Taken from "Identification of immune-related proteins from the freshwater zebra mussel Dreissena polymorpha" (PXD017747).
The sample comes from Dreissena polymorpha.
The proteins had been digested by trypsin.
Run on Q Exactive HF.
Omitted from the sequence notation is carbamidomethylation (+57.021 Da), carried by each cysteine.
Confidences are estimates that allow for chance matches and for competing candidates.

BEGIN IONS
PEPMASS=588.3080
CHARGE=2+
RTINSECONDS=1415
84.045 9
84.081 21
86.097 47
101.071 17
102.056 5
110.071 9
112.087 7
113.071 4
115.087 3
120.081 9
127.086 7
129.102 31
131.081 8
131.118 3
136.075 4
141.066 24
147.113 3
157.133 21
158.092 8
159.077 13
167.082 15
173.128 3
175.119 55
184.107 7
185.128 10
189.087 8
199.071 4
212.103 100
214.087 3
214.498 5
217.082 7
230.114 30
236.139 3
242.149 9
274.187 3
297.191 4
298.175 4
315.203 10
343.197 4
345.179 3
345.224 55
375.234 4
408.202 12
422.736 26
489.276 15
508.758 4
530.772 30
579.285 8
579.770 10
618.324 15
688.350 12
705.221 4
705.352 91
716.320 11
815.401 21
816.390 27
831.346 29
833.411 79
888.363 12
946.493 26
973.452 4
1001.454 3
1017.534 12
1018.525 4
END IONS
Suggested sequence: GTALQSENTVR, highly likely
Modifications: none; Monoisotopic mass: 1174.5942 Da; Error: +6.1 ppm; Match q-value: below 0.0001; Protein: Uncharacterized protein (DPMN_012818, A0A9D4S366); Residues: 142-152; Protein's organism: Dreissena polymorpha; Order taken from the database: G1-T2
Explained peaks: y1 +R = 175.12, y2 +V = 274.19, y3 +T = 375.23, y4 +N = 489.28, y5 +E = 618.32, y6 +S = 705.35, y7 +Q = 833.41, y8 +L = 946.49, y9 +A = 1017.53, b2 +GT = 159.08, b3 +A = 230.11, b4 +L = 343.20, y1-NH3 = 158.09, y7-H2O = 815.40, y7-NH3 = 816.39, y7-H2O++ = 408.20, b2-H2O = 141.07, b3-H2O = 212.10, a2 = 131.08, a4 = 315.20, int(AL-CO) = 157.13, int(AL) = 185.13, int(SE-CO) = 189.09, int(SE-H2O) = 199.07, int(SE) = 217.08, int(LQ) = 242.15, imm E-H2O = 84.05, imm L/I = 86.10, imm Q = 101.07, imm E = 102.06, imm R-NH3 = 112.09